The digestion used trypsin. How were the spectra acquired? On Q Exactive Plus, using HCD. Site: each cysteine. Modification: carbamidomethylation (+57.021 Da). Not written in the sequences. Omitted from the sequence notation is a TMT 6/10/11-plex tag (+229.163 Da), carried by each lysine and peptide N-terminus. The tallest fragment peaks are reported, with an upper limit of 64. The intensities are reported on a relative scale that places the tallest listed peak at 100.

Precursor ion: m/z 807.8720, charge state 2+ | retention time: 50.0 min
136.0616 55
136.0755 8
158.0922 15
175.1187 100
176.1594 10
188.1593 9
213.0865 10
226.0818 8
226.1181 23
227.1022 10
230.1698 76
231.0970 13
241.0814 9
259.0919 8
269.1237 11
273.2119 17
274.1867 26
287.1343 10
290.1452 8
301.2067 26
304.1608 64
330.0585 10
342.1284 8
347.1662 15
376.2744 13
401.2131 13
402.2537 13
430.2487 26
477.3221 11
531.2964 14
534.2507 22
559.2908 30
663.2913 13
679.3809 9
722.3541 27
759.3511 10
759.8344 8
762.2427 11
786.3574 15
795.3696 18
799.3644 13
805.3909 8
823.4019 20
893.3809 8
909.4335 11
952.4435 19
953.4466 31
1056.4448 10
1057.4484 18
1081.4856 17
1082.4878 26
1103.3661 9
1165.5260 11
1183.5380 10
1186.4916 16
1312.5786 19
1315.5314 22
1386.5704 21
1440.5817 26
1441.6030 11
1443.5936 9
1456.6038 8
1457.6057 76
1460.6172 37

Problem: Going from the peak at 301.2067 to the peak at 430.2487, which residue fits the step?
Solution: The spacing comes out at 129.0420. That corresponds to glutamate (E), residue mass 129.0426.

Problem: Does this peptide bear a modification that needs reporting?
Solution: No reportable modification.

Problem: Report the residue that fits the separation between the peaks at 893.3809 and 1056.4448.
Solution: The match is tyrosine (Y): gap 163.0639, residue mass 163.0633.

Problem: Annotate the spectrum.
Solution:
immonium Y	136.0755
y1-NH3	158.0922
y1	175.1187
cleaved tag	230.1698
a1	273.2119
y2-NH3	287.1343
b1	301.2067
y2	304.1608
a2	402.2537
b2	430.2487
a3	531.2964
y4	534.2507
b3	559.2908
y5	663.2913
b4	722.3541
b5-H2O	805.3909
b5	823.4019
y7	893.3809
b6	952.4435
y8	1056.4448
b7	1081.4856

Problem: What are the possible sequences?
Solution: AEEYTEETEER
Assignment confidence: 99%

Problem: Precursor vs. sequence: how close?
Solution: Expected m/z 807.8703; deviation +2.2 ppm.

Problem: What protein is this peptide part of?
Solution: Thyroid hormone receptor-associated protein 3 (THRAP3, Q9Y2W1), residues 792 to 802.

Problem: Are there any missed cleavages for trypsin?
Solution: No.